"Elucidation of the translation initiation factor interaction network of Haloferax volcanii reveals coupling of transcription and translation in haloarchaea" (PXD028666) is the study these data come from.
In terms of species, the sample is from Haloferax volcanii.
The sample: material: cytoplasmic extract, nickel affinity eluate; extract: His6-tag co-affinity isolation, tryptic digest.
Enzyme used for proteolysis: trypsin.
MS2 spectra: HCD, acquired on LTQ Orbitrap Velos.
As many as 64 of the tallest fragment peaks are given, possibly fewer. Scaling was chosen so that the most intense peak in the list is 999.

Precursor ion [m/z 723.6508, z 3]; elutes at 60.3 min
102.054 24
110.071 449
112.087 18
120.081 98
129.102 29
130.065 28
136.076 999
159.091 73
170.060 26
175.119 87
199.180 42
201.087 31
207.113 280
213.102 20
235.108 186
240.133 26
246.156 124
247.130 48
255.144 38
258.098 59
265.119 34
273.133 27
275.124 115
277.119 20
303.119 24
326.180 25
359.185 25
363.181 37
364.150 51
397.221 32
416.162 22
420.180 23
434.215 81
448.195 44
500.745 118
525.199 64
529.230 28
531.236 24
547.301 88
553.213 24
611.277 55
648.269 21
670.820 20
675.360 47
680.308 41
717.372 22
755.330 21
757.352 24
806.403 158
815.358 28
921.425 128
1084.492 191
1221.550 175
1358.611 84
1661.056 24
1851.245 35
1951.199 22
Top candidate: YAEYFHHHYDMQLAGMR (very strong, 99%)
Chemical formula: C98H133N27O26S2; Calculated monoisotopic mass: 2167.9356 Da; Precursor error: -2.3 ppm; Measured neutral mass: 2167.931 Da; Residues whose order the peaks leave open: Y1-A2, Y4-H6, G15-M16
Annotated peaks:
102.054 24 imm E
110.071 449 imm H
112.087 18 imm R-NH3
120.081 98 imm F
129.102 29 unknown
130.065 28 unknown
136.076 999 imm Y
159.091 73 unknown
170.060 26 unknown
175.119 87 y1
199.180 42 unknown
201.087 31 internal AE
207.113 280 a2
213.102 20 unknown
235.108 186 b2
240.133 26 unknown
246.156 124 unknown
247.130 48 internal HH-CO
255.144 38 unknown
258.098 59 unknown
265.119 34 unknown
273.133 27 unknown
275.124 115 internal HH
277.119 20 unknown
303.119 24 unknown
326.180 25 unknown
359.185 25 unknown
363.181 37 y3
364.150 51 b3
397.221 32 unknown
416.162 22 unknown
420.180 23 unknown
434.215 81 y4
448.195 44 internal YFH
500.745 118 unknown
525.199 64 unknown
529.230 28 unknown
531.236 24 unknown
547.301 88 y5
553.213 24 internal HHYD
611.277 55 y10^2+
648.269 21 unknown
670.820 20 unknown
675.360 47 y6
680.308 41 unknown
717.372 22 unknown
755.330 21 unknown
757.352 24 unknown
806.403 158 y7
815.358 28 unknown
921.425 128 y8
1084.492 191 y9
1221.550 175 y10
1358.611 84 y11
1661.056 24 unknown
1851.245 35 unknown
1951.199 22 unknown